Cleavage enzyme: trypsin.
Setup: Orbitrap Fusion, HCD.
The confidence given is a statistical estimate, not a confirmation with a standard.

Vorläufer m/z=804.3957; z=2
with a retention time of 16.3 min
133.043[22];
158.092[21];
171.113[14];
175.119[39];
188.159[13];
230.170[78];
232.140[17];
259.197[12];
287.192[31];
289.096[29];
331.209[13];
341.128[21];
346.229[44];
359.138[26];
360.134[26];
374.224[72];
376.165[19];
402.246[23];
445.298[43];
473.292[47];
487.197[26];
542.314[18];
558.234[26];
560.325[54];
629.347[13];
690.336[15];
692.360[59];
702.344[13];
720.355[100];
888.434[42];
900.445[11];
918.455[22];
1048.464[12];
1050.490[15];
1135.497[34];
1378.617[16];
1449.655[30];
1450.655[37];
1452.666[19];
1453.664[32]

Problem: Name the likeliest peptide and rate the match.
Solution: {"(+229.16)-GSVSC(+57.02)PTC(+57.02)QAVGR": "secure"}

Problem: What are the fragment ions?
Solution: 175.119 (y1) | 232.140 (y2) | 331.209 (y3) | 402.246 (y4) | 690.336 (y6) | 888.434 (y8) | 1048.464 (y9) | 1135.497 (y10) | 287.192 (b1) | 374.224 (b2) | 473.292 (b3) | 560.325 (b4) | 720.355 (b5) | 918.455 (b7) | 158.092 (y1-NH3) | 542.314 (b4-H2O) | 702.344 (b5-H2O) | 900.445 (b7-H2O) | 259.197 (a1) | 346.229 (a2) | 445.298 (a3) | 692.360 (a5) | 171.113 (internal-AV) | 289.096 (internal-C(+57.02)Q) | 341.128 (internal-C(+57.02)PT-H2O) | 359.138 (internal-C(+57.02)PT) | 360.134 (internal-C(+57.02)QA) | 487.197 (internal-PTC(+57.02)Q) | 558.234 (internal-PTC(+57.02)QA) | 133.043 (imm. C(cam)) | 230.170 (tag ion)

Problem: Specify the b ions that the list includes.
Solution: b1, b2, b3, b4, b5 and b7.

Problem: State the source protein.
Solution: Zinc finger protein 512 (Zfp512, A0A8I6A0X6), residues 170 to 182.